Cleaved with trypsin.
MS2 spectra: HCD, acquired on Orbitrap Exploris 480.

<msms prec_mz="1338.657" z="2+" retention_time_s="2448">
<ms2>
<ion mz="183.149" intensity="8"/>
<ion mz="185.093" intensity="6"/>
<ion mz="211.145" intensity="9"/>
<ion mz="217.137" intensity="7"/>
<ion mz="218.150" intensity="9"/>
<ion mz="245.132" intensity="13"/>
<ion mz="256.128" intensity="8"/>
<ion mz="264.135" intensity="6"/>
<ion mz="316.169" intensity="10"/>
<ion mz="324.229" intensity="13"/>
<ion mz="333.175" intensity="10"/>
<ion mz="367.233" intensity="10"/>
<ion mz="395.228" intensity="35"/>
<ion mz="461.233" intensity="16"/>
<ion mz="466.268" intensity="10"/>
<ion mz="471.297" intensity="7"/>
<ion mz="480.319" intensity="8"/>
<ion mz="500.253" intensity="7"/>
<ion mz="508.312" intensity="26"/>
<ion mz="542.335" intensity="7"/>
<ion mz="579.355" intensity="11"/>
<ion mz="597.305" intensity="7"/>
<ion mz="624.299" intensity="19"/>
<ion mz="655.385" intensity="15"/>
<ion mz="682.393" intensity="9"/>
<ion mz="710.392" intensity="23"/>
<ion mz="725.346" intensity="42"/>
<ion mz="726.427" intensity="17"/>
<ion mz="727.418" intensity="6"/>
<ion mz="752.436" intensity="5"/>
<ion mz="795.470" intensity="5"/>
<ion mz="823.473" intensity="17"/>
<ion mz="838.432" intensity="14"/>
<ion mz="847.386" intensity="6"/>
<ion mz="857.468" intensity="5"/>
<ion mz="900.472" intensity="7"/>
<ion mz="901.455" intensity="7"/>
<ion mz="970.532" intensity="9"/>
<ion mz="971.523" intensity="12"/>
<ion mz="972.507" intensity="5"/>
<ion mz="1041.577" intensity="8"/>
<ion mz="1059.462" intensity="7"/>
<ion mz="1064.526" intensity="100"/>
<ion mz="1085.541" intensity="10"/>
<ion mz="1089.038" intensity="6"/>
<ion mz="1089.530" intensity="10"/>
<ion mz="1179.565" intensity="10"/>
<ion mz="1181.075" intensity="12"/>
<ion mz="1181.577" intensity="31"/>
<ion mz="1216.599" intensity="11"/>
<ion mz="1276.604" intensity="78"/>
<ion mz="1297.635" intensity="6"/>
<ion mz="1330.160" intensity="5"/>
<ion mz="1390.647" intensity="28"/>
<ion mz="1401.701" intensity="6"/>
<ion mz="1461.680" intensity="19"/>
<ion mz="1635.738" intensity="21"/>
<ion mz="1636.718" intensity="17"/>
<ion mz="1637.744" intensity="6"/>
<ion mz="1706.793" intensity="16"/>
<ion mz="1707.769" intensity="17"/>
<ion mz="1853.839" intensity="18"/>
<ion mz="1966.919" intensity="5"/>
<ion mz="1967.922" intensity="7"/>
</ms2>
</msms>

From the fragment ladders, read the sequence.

Neutral mass 2675.299 Da (precursor m/z 1338.657, 2+).

Beginning at water plus a proton (19.018), read the y ions from the C-terminus:
y2 218.150: +199.132 = a gap (could be A + K, in either order)
y3 333.175: +115.025 = D
y4 461.233: +128.058 = Q
y5 624.299: +163.066 = Y
y6 725.346: +101.047 = T
y7 838.432: +113.086 = L/I
y9 1064.526: +226.094 = a gap (could be E + P, in either order)
y10 1179.565: +115.039 = D
y11 1276.604: +97.039 = P
y12 1390.647: +114.043 = N
y13 1461.680: +71.033 = A
y ion 1635.738: +174.058 = a gap (could be A + C, or S + S, in either order)
y ion 1853.839: +218.101 = a gap (could be A + F, in either order)
y ion 1966.919: +113.080 = L/I
Interval from the last y ion to the full peptide (MH+): 709.39 = a gap (residues unknown)

Reading the b ions from the N-terminus, with a proton (1.007) as the start:
b2 245.132: +244.125 = a gap (could be F + P, or L/I + M, in either order)
b3 316.169: +71.037 = A
b5 500.253: +184.084 = a gap (could be P + S, in either order)
b6 597.305: +97.052 = P
b7 710.392: +113.087 = L/I
b8 823.473: +113.081 = L/I
b9 970.532: +147.059 = F
b10 1041.577: +71.045 = A

Together the steps give {244.125}A{184.084}PLLFA{174.058}ANPD{226.094}LTYQD{199.132}, with each open stretch written as its mass. L is written for L/I.

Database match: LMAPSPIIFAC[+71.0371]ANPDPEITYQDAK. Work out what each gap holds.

Gap 244.125 -> LM (244.125)
Gap 184.084 -> PS (184.085)
Gap 174.058 -> C[+71.0371] (174.046)
Gap 226.094 -> PE (226.095)
Gap 199.132 -> AK (199.132)
Peptide mass: 2675.298 Da (calculated).

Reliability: 90%
Fragment ions:
183.149 → int. PI-CO
185.093 → int. PS
211.145 → int. PI
217.137 → a2
218.150 → y2
245.132 → b2
256.128 → int. APS
316.169 → b3
324.229 → int. PII
333.175 → y3
395.228 → int. PSPI
461.233 → y4
471.297 → int. PIIF
500.253 → b5
508.312 → int. PSPII
542.335 → int. PIIFA
597.305 → b6
624.299 → y5
655.385 → int. PSPIIF
682.393 → a7
710.392 → b7
725.346 → y6
823.473 → b8
838.432 → y7
970.532 → b9
1041.577 → b10
1064.526 → y9
1089.038 → y19²⁺
1179.565 → y10
1181.075 → y21²⁺
1181.577 → y21²⁺ M+1
1216.599 → y22²⁺
1276.604 → y11
1390.647 → y12
1461.680 → y13
1635.738 → y14
1853.839 → y16
1966.919 → y17
1967.922 → y17 M+1